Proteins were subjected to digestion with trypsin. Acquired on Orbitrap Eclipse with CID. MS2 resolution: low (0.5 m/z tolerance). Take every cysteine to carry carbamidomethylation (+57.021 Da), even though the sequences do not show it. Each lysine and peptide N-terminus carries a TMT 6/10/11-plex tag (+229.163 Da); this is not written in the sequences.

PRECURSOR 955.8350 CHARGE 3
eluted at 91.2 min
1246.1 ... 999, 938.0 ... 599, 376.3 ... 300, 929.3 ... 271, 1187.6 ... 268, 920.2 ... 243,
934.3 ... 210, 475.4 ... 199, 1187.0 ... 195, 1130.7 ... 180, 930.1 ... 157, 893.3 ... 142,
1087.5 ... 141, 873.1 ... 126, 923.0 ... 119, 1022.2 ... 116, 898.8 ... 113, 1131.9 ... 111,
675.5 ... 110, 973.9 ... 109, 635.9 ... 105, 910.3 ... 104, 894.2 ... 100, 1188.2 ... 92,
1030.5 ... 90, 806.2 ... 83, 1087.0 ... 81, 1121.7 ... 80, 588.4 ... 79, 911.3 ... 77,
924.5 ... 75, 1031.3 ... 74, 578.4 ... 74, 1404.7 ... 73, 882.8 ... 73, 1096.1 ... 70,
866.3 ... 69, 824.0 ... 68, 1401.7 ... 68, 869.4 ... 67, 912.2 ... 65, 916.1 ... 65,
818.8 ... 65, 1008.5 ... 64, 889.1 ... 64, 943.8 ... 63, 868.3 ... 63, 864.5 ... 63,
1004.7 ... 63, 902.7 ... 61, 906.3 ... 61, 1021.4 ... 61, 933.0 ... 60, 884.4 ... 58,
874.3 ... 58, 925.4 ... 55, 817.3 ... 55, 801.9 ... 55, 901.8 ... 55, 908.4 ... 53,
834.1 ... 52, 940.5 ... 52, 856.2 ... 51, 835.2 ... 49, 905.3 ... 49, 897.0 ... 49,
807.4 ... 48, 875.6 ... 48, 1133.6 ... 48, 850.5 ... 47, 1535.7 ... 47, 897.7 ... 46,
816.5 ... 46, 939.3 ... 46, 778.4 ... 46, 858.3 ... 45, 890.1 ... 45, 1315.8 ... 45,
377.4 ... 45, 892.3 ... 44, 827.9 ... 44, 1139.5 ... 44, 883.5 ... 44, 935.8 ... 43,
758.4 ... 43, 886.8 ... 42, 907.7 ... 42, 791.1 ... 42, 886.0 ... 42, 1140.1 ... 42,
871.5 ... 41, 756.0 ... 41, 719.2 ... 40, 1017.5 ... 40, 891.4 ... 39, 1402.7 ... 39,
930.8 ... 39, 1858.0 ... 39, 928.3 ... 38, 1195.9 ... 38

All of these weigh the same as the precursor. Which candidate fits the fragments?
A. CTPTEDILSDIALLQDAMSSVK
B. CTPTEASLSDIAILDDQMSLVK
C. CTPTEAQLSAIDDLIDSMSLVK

CTPTEAQLSAIDDLIDSMSLVK, candidate C. b and y ions matched: 8 for A, 11 for B and 18 for C.

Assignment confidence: very strong
Matched peaks:
  376.3 y1
  475.4 y2
  675.5 y4
  1121.7 y8
  1017.5 b7
  1401.7 b11
  873.1 b14^2+
  1858.0 b15
  929.3 b15^2+
  1030.5 b17^2+
  1096.1 b18^2+
  1246.1 b21^2+
  875.6 y6-H2O
  871.5 b6-H2O
  1087.0 b18-H2O^2+
  1187.0 b20-H2O^2+
  377.4 y1 13C
  1402.7 b11 13C